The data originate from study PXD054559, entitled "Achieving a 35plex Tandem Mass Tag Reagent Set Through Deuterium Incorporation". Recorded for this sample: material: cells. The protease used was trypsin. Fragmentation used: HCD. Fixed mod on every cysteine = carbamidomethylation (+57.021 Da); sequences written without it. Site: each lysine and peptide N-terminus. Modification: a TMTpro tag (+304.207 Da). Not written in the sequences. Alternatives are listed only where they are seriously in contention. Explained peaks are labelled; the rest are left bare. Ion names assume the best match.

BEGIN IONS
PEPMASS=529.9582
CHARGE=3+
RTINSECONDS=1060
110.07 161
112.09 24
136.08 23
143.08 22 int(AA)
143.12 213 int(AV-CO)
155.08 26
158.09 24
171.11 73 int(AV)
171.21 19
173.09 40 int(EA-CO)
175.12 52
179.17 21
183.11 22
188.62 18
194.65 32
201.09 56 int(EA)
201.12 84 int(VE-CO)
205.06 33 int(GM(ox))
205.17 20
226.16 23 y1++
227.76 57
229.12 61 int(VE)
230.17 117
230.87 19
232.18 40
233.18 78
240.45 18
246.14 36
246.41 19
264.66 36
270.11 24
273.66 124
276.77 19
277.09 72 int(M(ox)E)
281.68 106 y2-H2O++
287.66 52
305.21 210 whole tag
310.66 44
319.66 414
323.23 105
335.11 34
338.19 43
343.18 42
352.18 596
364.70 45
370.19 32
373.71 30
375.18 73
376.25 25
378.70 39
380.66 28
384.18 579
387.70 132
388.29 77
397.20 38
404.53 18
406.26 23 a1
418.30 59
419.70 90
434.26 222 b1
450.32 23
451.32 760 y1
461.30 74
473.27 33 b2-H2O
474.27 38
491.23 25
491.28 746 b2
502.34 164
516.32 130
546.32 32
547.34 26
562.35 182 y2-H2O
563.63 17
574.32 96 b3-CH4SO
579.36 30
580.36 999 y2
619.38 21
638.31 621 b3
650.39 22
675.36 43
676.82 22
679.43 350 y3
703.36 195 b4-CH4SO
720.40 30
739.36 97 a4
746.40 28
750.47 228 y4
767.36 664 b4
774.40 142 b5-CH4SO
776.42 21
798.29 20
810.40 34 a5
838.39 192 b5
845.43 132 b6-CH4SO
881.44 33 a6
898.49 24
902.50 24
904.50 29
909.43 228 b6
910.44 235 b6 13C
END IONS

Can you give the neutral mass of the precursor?
Neutral mass = 3 × (m/z − 1.00728) = 1586.853 Da.

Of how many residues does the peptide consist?
9 residues in total.

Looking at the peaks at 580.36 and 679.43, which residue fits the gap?
Observed 99.07, residue mass 99.07, matched to valine (V).

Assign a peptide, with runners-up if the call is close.
EGM(ox)EAAVEK - confident, 99%

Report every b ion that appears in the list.
b1, b2, b3, b4, b5 and b6.

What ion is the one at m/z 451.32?
m/z: 451.32 | Ion: y1 | Description: the last residue (K), charge 1+

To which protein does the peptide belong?
5'-3' exoribonuclease 2 (XRN2, Q9H0D6), residues 124 to 132.

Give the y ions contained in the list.
y1, y2, y3 and y4.